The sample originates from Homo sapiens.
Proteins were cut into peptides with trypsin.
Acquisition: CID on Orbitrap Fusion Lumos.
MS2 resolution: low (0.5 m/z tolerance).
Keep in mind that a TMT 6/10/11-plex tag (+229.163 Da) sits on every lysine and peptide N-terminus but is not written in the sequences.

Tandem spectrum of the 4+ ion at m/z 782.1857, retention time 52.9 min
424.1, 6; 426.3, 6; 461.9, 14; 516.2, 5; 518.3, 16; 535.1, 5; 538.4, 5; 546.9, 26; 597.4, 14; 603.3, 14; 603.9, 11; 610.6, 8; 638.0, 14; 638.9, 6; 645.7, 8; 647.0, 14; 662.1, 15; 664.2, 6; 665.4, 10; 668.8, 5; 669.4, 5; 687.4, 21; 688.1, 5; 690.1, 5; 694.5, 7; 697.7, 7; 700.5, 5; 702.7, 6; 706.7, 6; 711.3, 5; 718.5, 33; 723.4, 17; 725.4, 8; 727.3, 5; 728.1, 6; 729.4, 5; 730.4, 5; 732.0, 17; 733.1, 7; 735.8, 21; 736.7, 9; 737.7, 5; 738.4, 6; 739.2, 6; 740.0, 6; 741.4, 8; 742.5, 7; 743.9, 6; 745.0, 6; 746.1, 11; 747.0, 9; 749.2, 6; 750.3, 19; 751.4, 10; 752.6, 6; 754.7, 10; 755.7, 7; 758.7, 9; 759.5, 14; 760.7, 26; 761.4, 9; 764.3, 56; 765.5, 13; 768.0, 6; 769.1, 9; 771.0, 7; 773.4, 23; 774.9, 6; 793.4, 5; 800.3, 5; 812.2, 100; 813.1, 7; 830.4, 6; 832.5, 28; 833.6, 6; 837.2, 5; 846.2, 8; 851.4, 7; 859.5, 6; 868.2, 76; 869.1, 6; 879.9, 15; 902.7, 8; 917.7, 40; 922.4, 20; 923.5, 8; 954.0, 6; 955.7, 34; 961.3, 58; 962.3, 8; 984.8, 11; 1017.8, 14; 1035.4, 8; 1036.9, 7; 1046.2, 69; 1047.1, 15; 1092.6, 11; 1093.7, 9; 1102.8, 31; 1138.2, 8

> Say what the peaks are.
ion	m/z
y13++	868.2
y17++	1046.2
y15++	961.3
y14++	917.7
y10++	718.5
y18++	1102.8
y12++	832.5
y18+++	735.8
b6	922.4
b12++	732.0
y9++	662.1
y8++	597.4
y16++	1017.8
b8	1092.6
b4	665.4
b8 isotope	1093.7
b14++	846.2
b7	1035.4
b15++	902.7
y19++	1138.2
b6 isotope	923.5
b5	851.4

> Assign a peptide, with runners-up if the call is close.
GYTNWAIGLSVADLIESM[+15.9949]LKNLSR, secure

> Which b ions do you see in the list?
b4, b5, b6, b7, b8, b12, b14 and b15.

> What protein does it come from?
L-lactate dehydrogenase B chain (LDHB, P07195), residues 247 to 270.

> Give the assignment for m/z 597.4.
The peak at m/z 597.4 comes from y8++, that is, the last 8 residues (SMLKNLSR), charge 2+.

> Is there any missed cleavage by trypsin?
The count is 1, after K20.